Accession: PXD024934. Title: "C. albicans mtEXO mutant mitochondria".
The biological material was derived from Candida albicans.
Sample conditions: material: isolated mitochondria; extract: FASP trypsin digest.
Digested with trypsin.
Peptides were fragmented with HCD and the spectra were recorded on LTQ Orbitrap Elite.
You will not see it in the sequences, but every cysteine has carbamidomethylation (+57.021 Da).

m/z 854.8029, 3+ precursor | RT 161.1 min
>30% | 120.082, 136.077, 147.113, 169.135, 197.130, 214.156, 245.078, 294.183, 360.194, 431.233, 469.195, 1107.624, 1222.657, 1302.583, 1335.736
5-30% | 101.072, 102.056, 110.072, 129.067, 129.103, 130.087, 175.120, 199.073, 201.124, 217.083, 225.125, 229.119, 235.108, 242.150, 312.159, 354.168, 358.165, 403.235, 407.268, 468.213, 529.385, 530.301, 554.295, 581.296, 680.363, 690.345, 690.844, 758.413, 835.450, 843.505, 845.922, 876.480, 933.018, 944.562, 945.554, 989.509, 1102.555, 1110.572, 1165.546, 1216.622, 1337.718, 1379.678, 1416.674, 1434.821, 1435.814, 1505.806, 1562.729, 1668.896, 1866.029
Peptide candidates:
1. QIEDLVPVYAVLDYTNAEIIKR, probability 99%
Mods: none
Calculated monoisotopic mass: 2561.3741 Da
Share of listed intensity explained: 66%
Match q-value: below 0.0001
Protein: Acetolactate synthase regulatory subunit (ILV6, A0A1D8PLB7)
Location: 135-156
Observed mass: 2561.387 Da
Stretches of unproven order: Q1-I2, E3-V6, P7-V8, N16-E18, I19-K21
Ions assigned: a1 101.07 | E immonium 102.06 | Y immonium 136.08 | int(VP-CO) 169.14 | y1 175.12 | int(VP) 197.13 | int(DL-CO) 201.12 | a2 214.16 | int(ED-CO) 217.08 | b2-NH3 225.13 | int(DL) 229.12 | int(YA) 235.11 | b2 242.15 | int(ED) 245.08 | b3-NH3 354.17 | int(IED) 358.17 | int(PVY) 360.19 | int(PVYA) 431.23 | b4-H2O 468.21 | b4-NH3 469.20 | y4 529.39 | int(PVYAV) 530.30 | b5-H2O 581.30 | b6-H2O 680.36 | y7 843.51 | b8-H2O 876.48 | y16++ 933.02 | y8 944.56 | y9 1107.62 | b10-H2O 1110.57 | y10 1222.66 | y11 1335.74 | y12 1434.82 | y12 13C 1435.81 | y13 1505.81 | y14 1668.90